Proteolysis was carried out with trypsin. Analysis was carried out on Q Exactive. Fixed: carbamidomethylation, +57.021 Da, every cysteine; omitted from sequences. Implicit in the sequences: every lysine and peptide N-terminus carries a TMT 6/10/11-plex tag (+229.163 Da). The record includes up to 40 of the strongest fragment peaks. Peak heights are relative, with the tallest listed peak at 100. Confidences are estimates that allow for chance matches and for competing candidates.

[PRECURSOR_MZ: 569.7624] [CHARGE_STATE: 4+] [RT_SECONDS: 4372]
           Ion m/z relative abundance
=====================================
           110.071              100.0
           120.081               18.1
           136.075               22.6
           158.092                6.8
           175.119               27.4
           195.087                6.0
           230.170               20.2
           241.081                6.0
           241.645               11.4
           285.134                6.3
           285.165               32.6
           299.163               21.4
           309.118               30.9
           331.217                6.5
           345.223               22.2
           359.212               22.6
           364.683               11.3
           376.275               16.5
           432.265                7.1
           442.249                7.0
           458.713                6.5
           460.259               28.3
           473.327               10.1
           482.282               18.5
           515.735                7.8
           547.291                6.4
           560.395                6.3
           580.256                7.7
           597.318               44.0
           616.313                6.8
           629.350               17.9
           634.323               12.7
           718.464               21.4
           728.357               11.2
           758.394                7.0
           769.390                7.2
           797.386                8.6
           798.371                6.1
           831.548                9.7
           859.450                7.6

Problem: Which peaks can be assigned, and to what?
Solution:
ion	m/z
y1 +R	175.119
y3 +GL	345.223
y4 +H	482.282
y4++	241.645
y5 +F	629.350
y6 +E	758.394
b1 +E	359.212
b2 +T	460.259
b3 +H	597.318
b3++	299.163
b4 +M	728.357
b4++	364.683
b6++ +MG	458.713
b7++ +N	515.735
b8++ +E	580.256
y1-NH3	158.092
b2-H2O	442.249
a1	331.217
a2	432.265
internal HG	195.087
internal FH	285.134
imm. H	110.071
imm. F	120.081
intact tag	230.170

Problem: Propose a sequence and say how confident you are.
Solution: ETHMMGNEEETEFHGLR (almost certain, 99%)

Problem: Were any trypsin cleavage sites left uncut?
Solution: No missed cleavages.

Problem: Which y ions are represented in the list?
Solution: y1, y3, y4, y5 and y6.

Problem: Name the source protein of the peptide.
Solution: Ribosomal oxygenase 2 (RIOX2, Q8IUF8), residues 402 to 418.

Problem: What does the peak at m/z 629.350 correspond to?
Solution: The peak at m/z 629.350 is y5: the last 5 residues (FHGLR), charge 1+.